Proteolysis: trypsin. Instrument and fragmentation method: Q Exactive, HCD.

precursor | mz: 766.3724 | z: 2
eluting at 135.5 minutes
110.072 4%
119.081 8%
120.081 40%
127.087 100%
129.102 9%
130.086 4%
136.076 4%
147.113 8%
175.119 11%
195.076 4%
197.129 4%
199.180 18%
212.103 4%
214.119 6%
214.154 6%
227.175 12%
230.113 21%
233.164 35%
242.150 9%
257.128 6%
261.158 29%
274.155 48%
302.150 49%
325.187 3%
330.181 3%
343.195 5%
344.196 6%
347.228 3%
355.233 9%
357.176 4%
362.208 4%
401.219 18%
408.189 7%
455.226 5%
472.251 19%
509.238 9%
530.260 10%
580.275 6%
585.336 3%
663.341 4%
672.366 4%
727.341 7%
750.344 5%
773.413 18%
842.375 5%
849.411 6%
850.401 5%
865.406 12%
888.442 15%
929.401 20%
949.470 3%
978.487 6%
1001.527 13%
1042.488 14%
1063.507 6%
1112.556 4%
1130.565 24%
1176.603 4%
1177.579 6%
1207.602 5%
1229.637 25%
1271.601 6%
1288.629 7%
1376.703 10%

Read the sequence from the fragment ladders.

The precursor at m/z 766.3724, charge 2+, has a neutral mass of 1530.730 Da.

y ions, from the C-terminus, starting at water plus a proton (19.018):
y1 147.113: +128.095 = K
y3 408.189: +261.076 = perhaps C(+57.02) + T, or M(+15.99) + N (order unknown)
y4 509.238: +101.049 = T
y5 580.275: +71.037 = A
y6 727.341: +147.066 = F
y7 842.375: +115.034 = D
y8 929.401: +87.026 = S
y9 1042.488: +113.087 = L/I
The whole peptide (MH+) lies 489.25 above the last y ion, matching a gap, not read here

Reading the b ions from the N-terminus, with a proton (1.007) as the start:
b2 261.158: +260.151 = perhaps F + L/I (order unknown)
b3 362.208: +101.050 = T
b 1271.601: +909.393 = a gap, not read here
From the last b ion to the whole peptide (MH+, less water): 242.13 = perhaps E + L/I, or K + N (order unknown)

Given the precursor mass, the b ion at 362.208 and the y ion at 1042.488 break bonds that are 128.05 apart: Q
Given the precursor mass, the b ion at 1271.601 and the y ion at 408.189 break bonds that are 147.05 apart: M(+15.99)
Given the precursor mass, the b ion at 1271.601 and the y ion at 147.113 break bonds that are 114.03 apart: N

What the steps support is <gap 260.151>TQLSDFATM[Oxidation]NK; they leave the rest open. Leu and Ile weigh the same, so both are written L.

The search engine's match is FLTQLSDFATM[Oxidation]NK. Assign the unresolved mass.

The gap of 260.151 is FL, calculated 260.152.
Calculated mass 1530.739 Da; observed 1530.730 Da.

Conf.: 0.90
Fragment annotation: 120.081 = immonium F | 129.102 = y1-H2O | 130.086 = y1-NH3 | 147.113 = y1 | 233.164 = a2 | 261.158 = b2 | 325.187 = int(LTQ-H2O) | 343.195 = int(LTQ) | 344.196 = b3-H2O | 362.208 = b3 | 408.189 = y3 | 472.251 = b4-H2O | 509.238 = y4 | 580.275 = y5 | 585.336 = b5-H2O | 663.341 = y6-CH4SO | 672.366 = b6-H2O | 727.341 = y6 | 842.375 = y7 | 865.406 = y8-CH4SO | 929.401 = y8 | 978.487 = y9-CH4SO | 1042.488 = y9 | 1207.602 = y11-CH4SO | 1271.601 = b11
Likely also present: LLQLDVVC[Carbamidomethyl]ENSIK/2 at m/z 765.92, with 227.175 = b2 | 347.228 = y3 | 355.233 = b3 | 750.344 = y6 | 849.411 = y7 | 1063.507 = y9